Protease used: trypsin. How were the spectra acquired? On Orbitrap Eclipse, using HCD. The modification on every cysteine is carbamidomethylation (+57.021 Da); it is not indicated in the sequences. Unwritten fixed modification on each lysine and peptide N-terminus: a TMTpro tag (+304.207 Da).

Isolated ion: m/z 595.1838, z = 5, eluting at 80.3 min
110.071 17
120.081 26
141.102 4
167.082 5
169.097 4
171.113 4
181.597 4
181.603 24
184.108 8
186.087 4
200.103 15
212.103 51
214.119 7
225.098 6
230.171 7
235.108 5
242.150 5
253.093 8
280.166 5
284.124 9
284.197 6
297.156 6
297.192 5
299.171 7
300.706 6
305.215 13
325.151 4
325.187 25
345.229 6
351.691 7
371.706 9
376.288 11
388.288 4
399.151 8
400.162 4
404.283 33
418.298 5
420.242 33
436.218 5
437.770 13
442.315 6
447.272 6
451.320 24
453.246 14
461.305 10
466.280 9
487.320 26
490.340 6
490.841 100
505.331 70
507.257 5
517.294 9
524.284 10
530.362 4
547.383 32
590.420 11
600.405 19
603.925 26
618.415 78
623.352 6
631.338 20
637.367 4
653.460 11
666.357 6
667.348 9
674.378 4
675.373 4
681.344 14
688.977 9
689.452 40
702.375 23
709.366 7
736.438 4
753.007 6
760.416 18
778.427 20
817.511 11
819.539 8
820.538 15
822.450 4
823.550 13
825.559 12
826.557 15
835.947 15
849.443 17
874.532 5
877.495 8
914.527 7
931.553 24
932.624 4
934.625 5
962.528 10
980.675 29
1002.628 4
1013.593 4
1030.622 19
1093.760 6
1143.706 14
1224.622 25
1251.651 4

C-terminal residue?
Lysine (K)

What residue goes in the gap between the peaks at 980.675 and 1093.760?
Gap: 113.085 | Match: leucine or isoleucine (L/I) | Residue mass: 113.084

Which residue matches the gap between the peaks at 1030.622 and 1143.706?
Gap of 113.084 observed, consistent with residue mass 113.084 for leucine or isoleucine (L/I).

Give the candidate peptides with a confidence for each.
* VTIAQGGVLPNIQAVLLPKK - firm, 99%

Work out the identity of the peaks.
ion	m/z
y1	451.32
y2++	442.32
y3	980.68
y3++	490.84
y4	1093.76
y4++	547.38
y5++	603.93
y6++	653.46
y7++	688.98
y8++	753.01
b1	404.28
b2	505.33
b3	618.42
b4	689.45
b5	817.51
b6	874.53
b7	931.55
b8	1030.62
b9	1143.71
b2-H2O	487.32
b3-H2O	600.41
b7-NH3	914.53
b8-NH3	1013.59
a1	376.29
a3	590.42
a8	1002.63
int. AV	171.11
int. PN-CO	184.11
int. QG	186.09
int. AQ	200.10
int. PN	212.10
int. GGV	214.12
int. IQ	242.15
int. AVL	284.20
int. QAV	299.17
int. LPN	325.19
int. PNIQ	453.25
int. PNIQA	524.28
int. PK	530.36
int. PNIQAV	623.35
cleaved tag	305.22

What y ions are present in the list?
y1, y2, y3, y4, y5, y6, y7 and y8.